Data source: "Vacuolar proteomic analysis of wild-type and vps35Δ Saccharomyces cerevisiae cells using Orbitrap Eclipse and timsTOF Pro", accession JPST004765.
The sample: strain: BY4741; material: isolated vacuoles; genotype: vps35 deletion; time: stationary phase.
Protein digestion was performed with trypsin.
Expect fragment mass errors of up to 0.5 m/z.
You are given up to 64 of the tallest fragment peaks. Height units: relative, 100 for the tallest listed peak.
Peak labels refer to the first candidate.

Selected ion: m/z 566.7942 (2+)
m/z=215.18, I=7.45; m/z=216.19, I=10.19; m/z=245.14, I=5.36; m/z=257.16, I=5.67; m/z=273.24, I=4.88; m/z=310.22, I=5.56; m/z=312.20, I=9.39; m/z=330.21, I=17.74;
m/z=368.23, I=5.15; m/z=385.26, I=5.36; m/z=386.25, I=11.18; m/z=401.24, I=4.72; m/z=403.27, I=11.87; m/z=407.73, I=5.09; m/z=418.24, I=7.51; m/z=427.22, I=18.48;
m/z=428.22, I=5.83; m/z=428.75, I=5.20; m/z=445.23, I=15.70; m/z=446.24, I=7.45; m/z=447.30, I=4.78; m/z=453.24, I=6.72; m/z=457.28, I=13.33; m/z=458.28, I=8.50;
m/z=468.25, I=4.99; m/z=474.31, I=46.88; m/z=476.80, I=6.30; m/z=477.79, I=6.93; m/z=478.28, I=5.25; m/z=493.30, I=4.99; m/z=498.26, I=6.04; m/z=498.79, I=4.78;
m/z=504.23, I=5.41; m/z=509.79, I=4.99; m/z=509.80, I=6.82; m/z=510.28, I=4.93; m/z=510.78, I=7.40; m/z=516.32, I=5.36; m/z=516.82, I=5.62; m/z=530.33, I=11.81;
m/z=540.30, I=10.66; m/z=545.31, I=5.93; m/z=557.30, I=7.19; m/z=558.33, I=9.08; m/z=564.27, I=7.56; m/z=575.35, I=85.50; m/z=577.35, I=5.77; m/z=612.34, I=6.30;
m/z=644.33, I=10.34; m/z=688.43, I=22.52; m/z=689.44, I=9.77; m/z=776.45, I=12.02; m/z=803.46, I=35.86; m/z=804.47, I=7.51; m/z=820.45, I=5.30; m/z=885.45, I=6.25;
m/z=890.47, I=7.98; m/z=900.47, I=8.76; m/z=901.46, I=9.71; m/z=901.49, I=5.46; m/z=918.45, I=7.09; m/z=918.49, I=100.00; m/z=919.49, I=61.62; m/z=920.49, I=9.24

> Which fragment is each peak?
403.27 y3 +QQK
474.31 y4 +A
575.35 y5 +T
688.43 y6 +L
803.46 y7 +D
918.49 y8 +D
516.32 y9++ +L
215.18 b2 +TL
330.21 b3 +D
445.23 b4 +D
257.16 y2-H2O
385.26 y3-H2O
386.25 y3-NH3
457.28 y4-NH3
557.30 y5-H2O
900.47 y8-H2O
901.46 y8-NH3
312.20 b3-H2O
427.22 b4-H2O
540.30 b5-H2O
530.33 a5
689.44 y6 isotope
804.47 y7 isotope
919.49 y8 isotope

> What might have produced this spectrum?
TLDDLTAQQK
Conf.: 99%
Alternative assignments: n/a

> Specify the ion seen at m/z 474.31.
mz=474.31; ion=y4; description=the last 4 residues (AQQK), charge 1+

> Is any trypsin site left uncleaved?
Zero.